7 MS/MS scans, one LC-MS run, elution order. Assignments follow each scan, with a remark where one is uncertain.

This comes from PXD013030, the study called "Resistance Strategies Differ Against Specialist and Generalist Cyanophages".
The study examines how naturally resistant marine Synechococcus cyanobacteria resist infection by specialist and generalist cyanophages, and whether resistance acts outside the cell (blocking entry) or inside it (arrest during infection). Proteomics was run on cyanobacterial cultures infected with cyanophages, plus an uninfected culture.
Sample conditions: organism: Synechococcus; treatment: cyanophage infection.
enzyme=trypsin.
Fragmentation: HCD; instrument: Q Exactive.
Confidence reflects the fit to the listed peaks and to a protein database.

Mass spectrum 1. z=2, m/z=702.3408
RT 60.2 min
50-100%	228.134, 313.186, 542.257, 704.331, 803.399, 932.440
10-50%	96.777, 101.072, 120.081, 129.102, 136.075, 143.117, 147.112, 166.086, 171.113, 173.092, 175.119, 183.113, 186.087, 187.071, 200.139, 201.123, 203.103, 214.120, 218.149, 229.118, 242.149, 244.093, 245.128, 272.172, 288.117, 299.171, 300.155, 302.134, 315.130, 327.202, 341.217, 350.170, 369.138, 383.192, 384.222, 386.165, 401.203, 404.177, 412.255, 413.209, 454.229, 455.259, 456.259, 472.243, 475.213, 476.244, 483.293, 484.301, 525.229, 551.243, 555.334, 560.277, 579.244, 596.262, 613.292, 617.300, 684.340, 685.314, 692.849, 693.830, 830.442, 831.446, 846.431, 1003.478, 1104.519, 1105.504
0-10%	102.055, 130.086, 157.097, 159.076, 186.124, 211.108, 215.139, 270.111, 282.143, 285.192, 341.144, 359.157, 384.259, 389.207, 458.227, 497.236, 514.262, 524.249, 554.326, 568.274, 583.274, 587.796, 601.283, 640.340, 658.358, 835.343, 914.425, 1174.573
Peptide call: LGETAEVSGGGGGGGAK (confidence 0.99)
PTMs: none | Neutral mass: 1402.667 Da | Peptide ends: one end was not made by the enzyme | Order not shown by the fragments: L1-G2
Labelled peaks: y_1 (147.112) | y_2 (218.149) | y_8 (560.277) | y_9 (617.300) | y_10 (704.331) | y_11 (803.399) | y_12 (932.440) | y_13 (1003.478) | y_14 (1104.519) | b_2 (171.113) | b_3 (300.155) | b_4 (401.203) | b_5 (472.243) | b_6 (601.283) | y_1-H2O (129.102) | y_1-NH3 (130.086) | y_2-H2O (200.139) | y_2-NH3 (201.123) | y_12-H2O (914.425) | b_3-H2O (282.143) | b_4-H2O (383.192) | b_5-H2O (454.229) | b_6-H2O (583.274) | a_2 (143.117) | precursor-NH3++ (693.830) | internal GGA (186.087) | internal GET (288.117) | internal ETA (302.134) | internal GETA (359.157) | imm E (102.055)

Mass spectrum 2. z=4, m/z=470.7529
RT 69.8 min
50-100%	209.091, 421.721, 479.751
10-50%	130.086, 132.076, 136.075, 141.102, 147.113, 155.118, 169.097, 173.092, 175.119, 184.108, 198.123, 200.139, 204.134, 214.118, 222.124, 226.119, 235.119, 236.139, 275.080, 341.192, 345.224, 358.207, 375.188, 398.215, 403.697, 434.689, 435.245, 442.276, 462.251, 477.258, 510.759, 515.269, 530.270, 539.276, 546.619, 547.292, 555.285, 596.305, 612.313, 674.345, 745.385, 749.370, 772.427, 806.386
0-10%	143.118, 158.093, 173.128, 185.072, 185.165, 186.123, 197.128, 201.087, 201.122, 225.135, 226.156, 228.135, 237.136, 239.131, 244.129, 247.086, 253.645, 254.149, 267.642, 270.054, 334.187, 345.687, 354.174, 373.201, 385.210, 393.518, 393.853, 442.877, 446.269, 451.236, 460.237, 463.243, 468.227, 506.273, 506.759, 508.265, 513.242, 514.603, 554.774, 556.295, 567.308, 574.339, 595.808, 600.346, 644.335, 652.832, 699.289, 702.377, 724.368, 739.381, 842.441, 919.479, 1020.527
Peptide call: NKPHVNIGTIGHVDH[Carbamidomethyl]GK (confidence 0.50); or NKPHVNIGTIGHVD[Carbamidomethyl]HGK (confidence 0.20); or NKPHVNIGTIGH[Carbamidomethyl]VDHGK (confidence 0.05)
The fragments leave the site open.
Neutral mass: 1878.982 Da
Labelled peaks (best match): y_1 (147.113) | y_2 (204.134) | y_3 (398.215) | y_4 (513.242) | y_5 (612.313) | y_6 (749.370) | y_6++ (375.188) | y_7 (806.386) | y_7++ (403.697) | y_8 (919.479) | y_8++ (460.237) | y_9 (1020.527) | y_9++ (510.759) | y_10++ (539.276) | y_11++ (595.808) | y_12++ (652.832) | y_13++ (702.377) | y_15+++ (546.619) | b_4 (477.258) | b_4++ (239.131) | b_6++ (345.687) | y_1-NH3 (130.086) | y_2-H2O (186.123) | y_8-H2O++ (451.236) | y_10-H2O++ (530.270) | y_12-NH3++ (644.335) | b_2-H2O (225.135) | b_2-NH3 (226.119) | internal PHV (334.187)

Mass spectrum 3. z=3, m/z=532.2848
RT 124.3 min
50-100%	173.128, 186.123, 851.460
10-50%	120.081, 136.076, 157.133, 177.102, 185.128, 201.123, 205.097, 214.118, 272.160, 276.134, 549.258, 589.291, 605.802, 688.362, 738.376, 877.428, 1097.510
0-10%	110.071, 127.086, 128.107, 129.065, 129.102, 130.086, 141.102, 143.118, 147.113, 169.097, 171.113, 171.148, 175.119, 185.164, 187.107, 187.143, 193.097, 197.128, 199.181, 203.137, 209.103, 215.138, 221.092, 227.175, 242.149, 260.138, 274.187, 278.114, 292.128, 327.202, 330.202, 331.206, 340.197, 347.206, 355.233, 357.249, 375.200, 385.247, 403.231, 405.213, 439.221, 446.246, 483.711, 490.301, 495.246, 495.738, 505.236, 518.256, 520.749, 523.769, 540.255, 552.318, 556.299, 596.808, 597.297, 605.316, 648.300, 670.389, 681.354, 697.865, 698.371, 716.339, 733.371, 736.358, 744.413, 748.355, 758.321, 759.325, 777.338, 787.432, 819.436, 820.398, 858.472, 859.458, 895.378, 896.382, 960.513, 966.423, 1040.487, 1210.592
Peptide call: TVAIIGYGSQGHAHAL (confidence 0.99)
PTMs: none | Neutral mass: 1593.833 Da | Peptide ends: one end was not made by the enzyme | Order not shown by the fragments: T1-V2, G11-A13, A15-L16
Labelled peaks: y_2 (203.137) | y_3 (340.197) | y_6 (605.316) | y_7 (733.371) | y_8 (820.398) | y_9 (877.428) | y_9++ (439.221) | y_10 (1040.487) | y_10++ (520.749) | y_11 (1097.510) | y_11++ (549.258) | y_12 (1210.592) | y_12++ (605.802) | y_14++ (697.865) | b_2 (201.123) | b_3 (272.160) | b_4 (385.247) | y_2-H2O (185.128) | y_7-NH3 (716.339) | y_11-H2O++ (540.255) | a_2 (173.128) | a_4 (357.249) | internal GYG (278.114) | internal AIIG (355.233) | imm H (110.071) | imm Y (136.076) | y_14++ isotope (698.371)

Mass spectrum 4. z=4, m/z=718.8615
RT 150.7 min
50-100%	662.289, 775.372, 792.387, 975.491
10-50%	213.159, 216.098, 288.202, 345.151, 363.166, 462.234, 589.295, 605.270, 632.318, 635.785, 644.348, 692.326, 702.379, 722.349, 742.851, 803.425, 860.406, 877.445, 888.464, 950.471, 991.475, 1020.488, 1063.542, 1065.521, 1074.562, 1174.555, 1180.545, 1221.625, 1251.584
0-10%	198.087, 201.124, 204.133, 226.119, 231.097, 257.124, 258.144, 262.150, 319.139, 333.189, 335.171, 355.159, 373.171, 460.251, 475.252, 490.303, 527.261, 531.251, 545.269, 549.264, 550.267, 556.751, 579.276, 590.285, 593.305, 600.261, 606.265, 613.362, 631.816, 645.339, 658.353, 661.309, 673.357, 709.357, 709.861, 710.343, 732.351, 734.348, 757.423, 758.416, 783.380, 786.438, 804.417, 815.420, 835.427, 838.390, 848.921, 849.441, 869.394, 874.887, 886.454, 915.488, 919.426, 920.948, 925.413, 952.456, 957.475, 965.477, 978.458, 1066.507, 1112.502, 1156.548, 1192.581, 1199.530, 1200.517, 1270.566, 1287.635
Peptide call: TNTKIDIEDSGIVTIASHDGAAADEAQK picked at isotope +2 (confidence 0.99)
PTMs: none | Neutral mass: 2871.417 Da (M+2 peak) | Order not shown by the fragments: T1-N2, T3-D6, H18-D19, G20-A21, E25-K28
Labelled peaks: y_4 (475.252) | y_5 (590.285) | y_6 (661.309) | y_7 (732.351) | y_9 (860.406) | y_11 (1112.502) | y_11++ (556.751) | y_12 (1199.530) | y_12++ (600.261) | y_13 (1270.566) | y_13++ (635.785) | y_14++ (692.326) | y_15++ (742.851) | y_16++ (792.387) | y_17++ (848.921) | y_18++ (877.445) | y_19++ (920.948) | y_20++ (978.458) | b_2 (216.098) | b_6 (673.357) | b_7 (786.438) | b_8 (915.488) | b_11 (1174.555) | b_12 (1287.635) | y_2-NH3 (258.144) | y_15-NH3++ (734.348) | y_16-H2O++ (783.380) | b_2-H2O (198.087) | b_10-H2O++ (550.267) | b_11-H2O (1156.548) | b_11-NH3++ (579.276) | precursor+++ (957.475) | internal DSGI (373.171)

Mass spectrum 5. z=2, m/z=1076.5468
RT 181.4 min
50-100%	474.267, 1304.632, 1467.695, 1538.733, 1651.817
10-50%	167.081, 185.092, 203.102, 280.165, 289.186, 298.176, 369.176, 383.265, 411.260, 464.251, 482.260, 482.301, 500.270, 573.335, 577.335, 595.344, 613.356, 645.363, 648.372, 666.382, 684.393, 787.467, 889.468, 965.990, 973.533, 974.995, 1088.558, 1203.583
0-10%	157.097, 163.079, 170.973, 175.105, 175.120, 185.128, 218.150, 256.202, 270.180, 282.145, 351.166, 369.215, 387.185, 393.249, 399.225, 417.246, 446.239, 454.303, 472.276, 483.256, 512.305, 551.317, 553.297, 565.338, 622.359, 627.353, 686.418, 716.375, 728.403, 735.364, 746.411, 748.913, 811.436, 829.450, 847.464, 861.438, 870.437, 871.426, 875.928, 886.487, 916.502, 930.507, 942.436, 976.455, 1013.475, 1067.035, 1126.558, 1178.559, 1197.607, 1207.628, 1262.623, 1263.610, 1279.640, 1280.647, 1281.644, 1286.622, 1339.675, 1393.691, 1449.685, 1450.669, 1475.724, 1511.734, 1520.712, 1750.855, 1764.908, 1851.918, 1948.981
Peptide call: TTPSIIAYTDDGETLVGQAAK picked at isotope +1 (confidence 0.99)
PTMs: none | Neutral mass: 2151.079 Da (M+1 peak) | Order not shown by the fragments: A20-K21
Labelled peaks: y_2 (218.150) | y_3 (289.186) | y_4 (417.246) | y_5 (474.267) | y_6 (573.335) | y_7 (686.418) | y_8 (787.467) | y_9 (916.502) | y_10 (973.533) | y_11 (1088.558) | y_12 (1203.583) | y_13 (1304.632) | y_14 (1467.695) | y_15 (1538.733) | y_16 (1651.817) | y_17 (1764.908) | y_18 (1851.918) | y_19 (1948.981) | y_19++ (974.995) | b_2 (203.102) | b_4 (387.185) | b_5 (500.270) | b_6 (613.356) | b_7 (684.393) | b_8 (847.464) | b_11 (1178.559) | y_13-H2O (1286.622) | y_14-H2O (1449.685) | y_14-NH3 (1450.669) | y_15-H2O (1520.712) | y_19-H2O++ (965.990) | b_2-H2O (185.092) | b_3-H2O (282.145) | b_4-H2O (369.176) | b_5-H2O (482.260) | b_6-H2O (595.344) | b_7-H2O (666.382) | b_8-H2O (829.450) | a_2 (175.105) | a_5 (472.276) | precursor-H2O++ (1067.035) | internal VG (157.097) | internal IA (185.128) | internal LVG (270.180) | internal PSI-H2O (280.165) | internal PSI (298.176) | internal TPSI (399.225) | internal PSII (411.260) | internal PSIIAY (645.363)

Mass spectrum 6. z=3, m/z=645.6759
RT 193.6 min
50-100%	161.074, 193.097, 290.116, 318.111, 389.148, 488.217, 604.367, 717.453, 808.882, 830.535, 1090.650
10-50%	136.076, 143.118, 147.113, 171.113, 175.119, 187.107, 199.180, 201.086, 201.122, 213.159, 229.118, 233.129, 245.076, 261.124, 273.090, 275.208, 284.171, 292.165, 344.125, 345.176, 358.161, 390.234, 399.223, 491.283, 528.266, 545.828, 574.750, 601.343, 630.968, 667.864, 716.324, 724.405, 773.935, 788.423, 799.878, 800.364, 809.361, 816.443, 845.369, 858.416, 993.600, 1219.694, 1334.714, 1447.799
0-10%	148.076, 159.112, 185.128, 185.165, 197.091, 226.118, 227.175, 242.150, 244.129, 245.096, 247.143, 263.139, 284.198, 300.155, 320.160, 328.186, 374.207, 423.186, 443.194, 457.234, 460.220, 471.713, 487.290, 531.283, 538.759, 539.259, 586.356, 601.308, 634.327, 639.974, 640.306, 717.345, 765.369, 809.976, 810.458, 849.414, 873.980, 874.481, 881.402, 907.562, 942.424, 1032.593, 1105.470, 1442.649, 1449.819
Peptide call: [Carbamidomethyl]-MEAVLDEPYILLTDKK (confidence 0.60); or M[Carbamidomethyl]EAVLDEPYILLTDKK (confidence 0.25)
The fragments leave the site open.
Neutral mass: 1934.006 Da
Labelled peaks (best match): y_1 (147.113) | y_2 (275.208) | y_3 (390.234) | y_4 (491.283) | y_5 (604.367) | y_6 (717.453) | y_7 (830.535) | y_8 (993.600) | y_9 (1090.650) | y_9++ (545.828) | y_10 (1219.694) | y_11 (1334.714) | y_11++ (667.864) | y_12 (1447.799) | y_12++ (724.405) | y_13++ (773.935) | y_15++ (873.980) | b_2 (318.111) | b_3 (389.148) | b_4 (488.217) | b_6 (716.324) | b_7 (845.369) | b_8 (942.424) | y_3-NH3++ (187.107) | y_5-H2O (586.356) | y_10-H2O++ (601.343) | a_1 (161.074) | a_2 (290.116) | a_4 (460.220) | internal AV-CO (143.118) | internal AV (171.113) | internal VL-CO (185.165) | internal IL-CO (199.180) | internal EA (201.086) | internal LD-CO (201.122) | internal VL (213.159) | internal IL (227.175) | internal LD (229.118) | internal PY-CO (233.129) | internal DK (244.129) | internal DE (245.076) | internal PY (261.124) | internal AVL (284.198) | internal EAV (300.155) | internal VLD (328.186) | internal TDK (345.176) | internal LDE (358.161) | internal PYI (374.207) | internal AVLD (399.223) | internal PYIL (487.290) | imm Y (136.076) | y_15++ isotope (874.481)

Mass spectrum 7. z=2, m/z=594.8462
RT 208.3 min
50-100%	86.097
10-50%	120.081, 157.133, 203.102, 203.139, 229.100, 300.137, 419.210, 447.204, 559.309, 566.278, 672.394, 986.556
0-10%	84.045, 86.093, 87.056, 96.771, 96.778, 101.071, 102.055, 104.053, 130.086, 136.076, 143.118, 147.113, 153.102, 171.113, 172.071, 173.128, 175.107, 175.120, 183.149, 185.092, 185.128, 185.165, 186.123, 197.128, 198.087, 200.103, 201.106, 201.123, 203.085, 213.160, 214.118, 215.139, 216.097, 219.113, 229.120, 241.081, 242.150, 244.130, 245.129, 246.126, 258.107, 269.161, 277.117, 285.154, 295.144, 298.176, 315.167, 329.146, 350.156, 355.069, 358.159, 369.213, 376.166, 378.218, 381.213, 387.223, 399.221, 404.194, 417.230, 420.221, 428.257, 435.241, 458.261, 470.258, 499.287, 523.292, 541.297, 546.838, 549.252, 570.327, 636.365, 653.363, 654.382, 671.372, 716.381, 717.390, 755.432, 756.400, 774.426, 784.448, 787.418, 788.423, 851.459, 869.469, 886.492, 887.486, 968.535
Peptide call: TTLTAAITNVLA (confidence 0.99)
PTMs: none | Neutral mass: 1187.678 Da | Peptide ends: one end was not made by the enzyme | Order not shown by the fragments: L3-T4, T8-N9, L11-A12
Labelled peaks: y_2 (203.139) | b_2 (203.102) | b_4 (417.230) | b_6 (559.309) | b_7 (672.394) | b_9 (887.486) | b_10 (986.556) | y_2-H2O (185.128) | y_5-H2O (499.287) | b_2-H2O (185.092) | b_3-H2O (298.176) | b_4-H2O (399.221) | b_5-H2O (470.258) | b_6-H2O (541.297) | b_7-H2O (654.382) | b_8-H2O (755.432) | b_9-H2O (869.469) | b_10-H2O (968.535) | a_2 (175.107) | internal VL-CO (185.165) | internal NV-CO (186.123) | internal TL-H2O (197.128) | internal TN-H2O (198.087) | internal VL (213.160) | internal NV (214.118) | internal TL (215.139) | internal TN (216.097) | internal TAA (244.130) | internal TNV (315.167) | internal TLTA (387.223) | imm L/I (86.097) | imm N (87.056)